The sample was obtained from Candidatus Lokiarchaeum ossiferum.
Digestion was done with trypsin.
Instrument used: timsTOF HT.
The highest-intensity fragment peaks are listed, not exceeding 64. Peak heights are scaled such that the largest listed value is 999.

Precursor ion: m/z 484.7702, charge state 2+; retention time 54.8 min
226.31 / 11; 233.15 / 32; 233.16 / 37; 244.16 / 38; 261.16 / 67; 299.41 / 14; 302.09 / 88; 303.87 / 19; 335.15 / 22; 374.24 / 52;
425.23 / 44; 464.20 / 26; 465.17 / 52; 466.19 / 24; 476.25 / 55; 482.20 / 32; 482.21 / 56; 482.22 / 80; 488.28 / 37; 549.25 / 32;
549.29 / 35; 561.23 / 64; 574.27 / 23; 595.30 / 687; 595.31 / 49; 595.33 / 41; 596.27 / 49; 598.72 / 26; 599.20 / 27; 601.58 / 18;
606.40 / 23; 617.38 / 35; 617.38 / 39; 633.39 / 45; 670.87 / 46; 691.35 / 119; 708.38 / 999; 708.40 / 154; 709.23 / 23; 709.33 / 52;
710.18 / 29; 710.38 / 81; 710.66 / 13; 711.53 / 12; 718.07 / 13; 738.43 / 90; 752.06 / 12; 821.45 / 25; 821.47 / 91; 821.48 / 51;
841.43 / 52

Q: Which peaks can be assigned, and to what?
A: [(335.15, "y2+"), (482.21, "y3+"), (595.30, "y4+"), (708.38, "y5+"), (821.47, "y6+"), (261.16, "b2+"), (374.24, "b3+"), (233.16, "a2+"), (476.25, "parent-NH3++")]

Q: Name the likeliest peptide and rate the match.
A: FLILFC(cam)R (prob. 99%)

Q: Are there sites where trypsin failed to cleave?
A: No site was missed.